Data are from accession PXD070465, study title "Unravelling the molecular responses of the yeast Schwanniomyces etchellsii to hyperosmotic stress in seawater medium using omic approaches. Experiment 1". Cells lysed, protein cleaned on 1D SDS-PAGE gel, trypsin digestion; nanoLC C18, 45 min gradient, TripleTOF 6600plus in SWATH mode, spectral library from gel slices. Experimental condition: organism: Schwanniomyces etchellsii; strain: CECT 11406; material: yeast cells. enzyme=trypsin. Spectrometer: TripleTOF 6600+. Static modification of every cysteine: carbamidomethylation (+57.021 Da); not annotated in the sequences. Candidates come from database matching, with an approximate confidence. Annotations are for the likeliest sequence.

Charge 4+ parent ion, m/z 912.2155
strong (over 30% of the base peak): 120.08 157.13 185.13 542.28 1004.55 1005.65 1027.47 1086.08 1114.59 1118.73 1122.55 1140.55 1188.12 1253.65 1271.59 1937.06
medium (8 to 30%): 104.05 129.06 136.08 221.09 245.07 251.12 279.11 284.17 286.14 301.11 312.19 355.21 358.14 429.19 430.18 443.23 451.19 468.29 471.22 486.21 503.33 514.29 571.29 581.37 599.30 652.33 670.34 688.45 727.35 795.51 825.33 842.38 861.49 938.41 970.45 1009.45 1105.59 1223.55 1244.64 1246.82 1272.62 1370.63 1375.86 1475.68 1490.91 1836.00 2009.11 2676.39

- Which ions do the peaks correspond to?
  m/z 284.17: y2 +HK
m/z 355.21: y3 +A
m/z 468.29: y4 +L
m/z 581.37: y5 +L
m/z 795.51: y7 +TI
m/z 1005.65: y9 +PL
m/z 503.33: y9 2+
m/z 1118.73: y10 +L
m/z 1246.82: y11 +K
m/z 1375.86: y12 +E
m/z 688.45: y12 2+
m/z 1490.91: y13 +D
m/z 1836.00: y16 +DET
m/z 1937.06: y17 +T
m/z 1004.55: y18 2+ +A
m/z 1086.08: y19 2+ +Y
m/z 1114.59: y20 2+ +G
m/z 1188.12: y21 2+ +F
m/z 1253.65: y22 2+ +M
m/z 2676.39: y24 +GI
m/z 185.13: b2 +AL
m/z 429.19: b4 +ED
m/z 542.28: b5 +L
m/z 599.30: b6 +G
m/z 670.34: b7 +A
m/z 727.35: b8 +G
m/z 842.38: b9 +D
m/z 970.45: b10 +Q
m/z 1027.47: b11 +G
m/z 1140.55: b12 +I
m/z 1271.59: b13 +M
m/z 1475.68: b15 +FG
m/z 1105.59: y20-H2O 2+
m/z 1244.64: y22-H2O 2+
m/z 652.33: b7-H2O
m/z 1009.45: b11-H2O
m/z 1122.55: b12-H2O
m/z 157.13: a2
m/z 514.29: a5
m/z 129.06: int(GA)
m/z 221.09: int(GY)
m/z 245.07: int(ED)
m/z 279.11: int(MF)
m/z 312.19: int(PLT)
m/z 358.14: int(GDQG)
m/z 104.05: imm. M
m/z 120.08: imm. F
m/z 136.08: imm. Y

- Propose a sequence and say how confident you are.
  1. ALEDLGAGDQGIMFGYATDETDEKLPLTILLAHK - 0.99

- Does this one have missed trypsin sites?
  It contains 1, located after K24.

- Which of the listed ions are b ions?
  b2, b4, b5, b6, b7, b8, b9, b10, b11, b12, b13 and b15.

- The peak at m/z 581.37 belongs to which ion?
  The peak at m/z 581.37 comes from y5, that is, the last 5 residues (LLAHK), charge 1+.